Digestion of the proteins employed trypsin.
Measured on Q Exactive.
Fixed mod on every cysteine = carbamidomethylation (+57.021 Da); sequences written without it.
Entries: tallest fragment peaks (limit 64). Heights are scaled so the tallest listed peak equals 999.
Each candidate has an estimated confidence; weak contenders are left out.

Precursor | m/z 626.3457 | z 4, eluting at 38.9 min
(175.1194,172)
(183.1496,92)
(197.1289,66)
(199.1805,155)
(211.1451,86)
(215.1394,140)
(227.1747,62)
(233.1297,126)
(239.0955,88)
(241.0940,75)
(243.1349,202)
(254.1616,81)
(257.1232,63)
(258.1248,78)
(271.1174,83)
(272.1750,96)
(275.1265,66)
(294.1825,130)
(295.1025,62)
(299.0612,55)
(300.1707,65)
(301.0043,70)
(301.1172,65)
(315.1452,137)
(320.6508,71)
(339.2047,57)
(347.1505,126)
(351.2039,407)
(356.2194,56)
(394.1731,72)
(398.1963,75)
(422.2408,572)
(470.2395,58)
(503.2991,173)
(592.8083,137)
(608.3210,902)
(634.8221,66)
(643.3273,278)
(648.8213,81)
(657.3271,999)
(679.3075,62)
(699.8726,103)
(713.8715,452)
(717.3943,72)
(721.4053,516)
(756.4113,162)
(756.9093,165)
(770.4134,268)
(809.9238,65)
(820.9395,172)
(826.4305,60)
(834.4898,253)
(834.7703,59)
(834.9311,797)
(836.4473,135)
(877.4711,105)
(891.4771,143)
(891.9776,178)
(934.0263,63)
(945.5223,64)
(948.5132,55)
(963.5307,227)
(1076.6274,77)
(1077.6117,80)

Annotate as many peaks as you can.
197.1289: internal LT-H2O
199.1805: internal IL-CO
215.1394: internal LT
227.1747: internal IL
243.1349: internal EI
254.1616: b2
258.1248: internal WA
272.1750: internal IW-CO
294.1825: y2
300.1707: internal IW
315.1452: internal WAG
351.2039: y3
356.2194: internal EIL
422.2408: y4
470.2395: b4
592.8083: b10 2+
608.3210: y5
648.8213: b11-NH3 2+
657.3271: b11 2+
713.8715: b12 2+
721.4053: y6
770.4134: b13 2+
834.4898: y7
834.9311: b14 2+
891.4771: b15 2+
891.9776: b15 2+ 13C
945.5223: y8-H2O
963.5307: y8
1076.6274: y9

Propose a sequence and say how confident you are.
{"RPESLTSREQEILELIWAGFK": "90%"}

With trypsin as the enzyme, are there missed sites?
1, namely after R8.

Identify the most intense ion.
The peak at m/z 657.3271 belongs to b11 2+, i.e. the first 11 residues (RPESLTSREQE), charge 2+.

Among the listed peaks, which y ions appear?
y2, y3, y4, y5, y6, y7, y8 and y9.